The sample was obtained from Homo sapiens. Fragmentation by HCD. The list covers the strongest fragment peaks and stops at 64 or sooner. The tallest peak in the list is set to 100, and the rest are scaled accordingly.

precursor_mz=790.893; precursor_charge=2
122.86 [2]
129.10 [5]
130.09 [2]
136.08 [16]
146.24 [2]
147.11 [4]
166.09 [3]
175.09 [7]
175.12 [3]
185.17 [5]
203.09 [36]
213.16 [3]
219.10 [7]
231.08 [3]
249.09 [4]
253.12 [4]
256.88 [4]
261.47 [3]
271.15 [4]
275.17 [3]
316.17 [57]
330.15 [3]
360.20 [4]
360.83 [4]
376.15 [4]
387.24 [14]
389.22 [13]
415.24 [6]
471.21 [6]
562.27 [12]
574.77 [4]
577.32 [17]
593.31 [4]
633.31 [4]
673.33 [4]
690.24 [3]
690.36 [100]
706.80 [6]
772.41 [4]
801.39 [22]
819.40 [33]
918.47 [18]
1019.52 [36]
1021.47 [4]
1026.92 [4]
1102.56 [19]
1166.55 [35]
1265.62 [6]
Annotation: y1 = 147.11, y2 = 275.17, y4 = 389.22, y6 = 593.31, y7 = 690.36, y8 = 819.40, y9 = 918.47, y10 = 1019.52, y11 = 1166.55, y12 = 1265.62, y12++ = 633.31, b2 = 203.09, b3 = 316.17, b4 = 415.24, b5 = 562.27, y1-H2O = 129.10, y1-NH3 = 130.09, y7-NH3 = 673.33, y8-H2O = 801.39, y11-H2O++ = 574.77, a2 = 175.09, a4 = 387.24, LV-CO internal = 185.17, LV internal = 213.16, M[+15.9949]T-H2O internal = 231.08, M[+15.9949]T internal = 249.09, LVM[+15.9949] internal = 360.20
Candidates: {"MALVM[+15.9949]TVEPGFGGQK": 0.99}
PTMs: oxidation on M5
Calculated monoisotopic mass: 1579.7738 Da
Intensity explained: 79%
Cleavages seen: 11 of 14
From protein: Ribulose-phosphate 3-epimerase (RPE, Q96AT9)
Protein's organism: Homo sapiens